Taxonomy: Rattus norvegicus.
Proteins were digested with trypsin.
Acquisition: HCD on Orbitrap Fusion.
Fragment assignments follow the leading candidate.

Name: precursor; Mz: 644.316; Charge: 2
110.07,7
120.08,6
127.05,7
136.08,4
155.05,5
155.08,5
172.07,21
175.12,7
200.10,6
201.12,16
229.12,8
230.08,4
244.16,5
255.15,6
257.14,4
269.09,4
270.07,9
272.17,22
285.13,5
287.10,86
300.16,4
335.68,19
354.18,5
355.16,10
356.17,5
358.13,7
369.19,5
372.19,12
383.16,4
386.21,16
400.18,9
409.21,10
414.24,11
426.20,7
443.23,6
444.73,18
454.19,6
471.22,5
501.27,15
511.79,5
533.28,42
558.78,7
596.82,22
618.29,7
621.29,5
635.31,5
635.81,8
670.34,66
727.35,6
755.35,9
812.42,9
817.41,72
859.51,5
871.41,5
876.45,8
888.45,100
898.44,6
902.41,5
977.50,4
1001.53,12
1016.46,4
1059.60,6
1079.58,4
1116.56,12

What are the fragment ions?
mz,ion
175.12,y1
272.17,y2
386.21,y3
533.28,y4
670.34,y5
335.68,y5++
817.41,y6
409.21,y6++
888.45,y7
444.73,y7++
1001.53,y8
501.27,y8++
1116.56,y9
558.78,y9++
172.07,b2
287.10,b3
400.18,b4
471.22,b5
618.29,b6
755.35,b7
902.41,b8
1016.46,b9
255.15,y2-NH3
369.19,y3-NH3
871.41,y7-NH3
155.05,b2-NH3
269.09,b3-H2O
270.07,b3-NH3
383.16,b4-NH3
454.19,b5-NH3
372.19,a4
443.23,a5
727.35,a7
635.31,p-H2O++
201.12,int(DI-CO)
229.12,int(DI)
230.08,int(ND)
257.14,int(FH-CO)
285.13,int(FH)
300.16,int(DIA)
356.17,int(AFH)
110.07,H immonium
120.08,F immonium

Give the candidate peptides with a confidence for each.
GNDIAFHFNPR - very high, 99%

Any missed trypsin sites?
None.

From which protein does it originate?
Galectin-3 (Lgals3, P08699), residues 164 to 174 (other genes whose proteins hold it: 5).

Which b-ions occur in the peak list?
b2, b3, b4, b5, b6, b7, b8 and b9.